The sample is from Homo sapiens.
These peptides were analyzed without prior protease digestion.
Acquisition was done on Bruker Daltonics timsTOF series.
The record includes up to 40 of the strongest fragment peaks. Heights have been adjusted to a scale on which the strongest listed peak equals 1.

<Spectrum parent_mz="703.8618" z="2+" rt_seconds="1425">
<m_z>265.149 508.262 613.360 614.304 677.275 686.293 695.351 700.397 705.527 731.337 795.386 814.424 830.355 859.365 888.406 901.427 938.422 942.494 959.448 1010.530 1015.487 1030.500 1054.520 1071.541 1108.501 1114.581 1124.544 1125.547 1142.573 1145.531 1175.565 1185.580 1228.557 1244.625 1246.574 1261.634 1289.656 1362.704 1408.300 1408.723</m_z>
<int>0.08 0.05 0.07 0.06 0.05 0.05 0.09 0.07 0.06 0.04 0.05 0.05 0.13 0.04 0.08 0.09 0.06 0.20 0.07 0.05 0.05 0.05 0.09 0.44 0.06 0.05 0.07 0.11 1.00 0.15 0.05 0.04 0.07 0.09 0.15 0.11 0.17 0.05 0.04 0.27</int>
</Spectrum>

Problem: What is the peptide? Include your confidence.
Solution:
1. LKINGSSNQEAFV, 0.99

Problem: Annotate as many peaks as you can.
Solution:
* 265.15 = y2+
* 938.42 = y9+
* 613.36 = b6+
* 700.40 = b7+
* 814.42 = b8+
* 942.49 = b9+
* 1071.54 = b10+
* 1142.57 = b11+
* 1289.66 = b12+
* 1054.52 = b10-NH3+
* 1124.54 = b11-H2O+
* 1125.55 = b11-NH3+
* 1114.58 = a11+
* 1261.63 = a12+
* 695.35 = precursor-NH3++

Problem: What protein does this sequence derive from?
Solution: Large neutral amino acids transporter small subunit 4 (SLC43A2, Q8N370), residues 557 to 569.

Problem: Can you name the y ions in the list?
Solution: y2 and y9.